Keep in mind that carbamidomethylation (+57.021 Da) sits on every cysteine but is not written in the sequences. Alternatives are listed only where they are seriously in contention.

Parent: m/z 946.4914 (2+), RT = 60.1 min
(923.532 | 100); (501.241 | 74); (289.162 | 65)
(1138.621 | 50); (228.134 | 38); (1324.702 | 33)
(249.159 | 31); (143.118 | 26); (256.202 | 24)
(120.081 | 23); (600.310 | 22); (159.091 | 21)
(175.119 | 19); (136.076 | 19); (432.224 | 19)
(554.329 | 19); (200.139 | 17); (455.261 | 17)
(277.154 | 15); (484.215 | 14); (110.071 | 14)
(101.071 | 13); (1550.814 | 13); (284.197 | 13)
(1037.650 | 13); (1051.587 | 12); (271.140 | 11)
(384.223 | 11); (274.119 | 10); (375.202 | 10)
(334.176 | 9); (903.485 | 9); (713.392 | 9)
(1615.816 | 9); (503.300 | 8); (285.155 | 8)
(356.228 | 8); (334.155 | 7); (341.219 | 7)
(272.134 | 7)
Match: YIGSFWSQPLLVPDNR, very strong, 99%
Mods: none | Elemental formula: C89H130N22O24 | Calculated monoisotopic mass: 1890.9628 Da | Precursor mass error: +2.9 ppm | Bonds covered: 11 of 15 | From protein: EH domain-containing protein 2 (EHD2, Q9NZN4) | Residues: 253-268 | Species: Homo sapiens | Order not shown by the fragments: Y1-I2, S4-F5, P9-L10, P13-D14
Peaks accounted for:
m/z 923.532: y8
m/z 501.241: y4
m/z 289.162: y2
m/z 1138.621: y10
m/z 1324.702: y11
m/z 249.159: a2
m/z 120.081: F immonium
m/z 600.310: y5
m/z 159.091: W immonium
m/z 175.119: y1
m/z 136.076: Y immonium
m/z 277.154: b2
m/z 484.215: y4-NH3
m/z 101.071: Q immonium
m/z 1051.587: y9
m/z 274.119: int WS
m/z 334.176: b3
m/z 713.392: y6
m/z 1615.816: y14
m/z 334.155: int FW
m/z 272.134: y2-NH3

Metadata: The sample was obtained from Homo sapiens. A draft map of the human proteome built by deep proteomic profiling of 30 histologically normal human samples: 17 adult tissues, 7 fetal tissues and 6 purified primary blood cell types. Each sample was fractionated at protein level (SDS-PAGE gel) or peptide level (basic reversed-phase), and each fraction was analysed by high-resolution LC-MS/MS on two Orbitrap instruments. Experimental condition: clinical group: histologically normal; time: adult; material: lung; extract: basic reversed-phase peptide fractionation; method: basic reversed-phase fractionation, LTQ Orbitrap Velos; fraction: 01. Precursors were fragmented using HCD.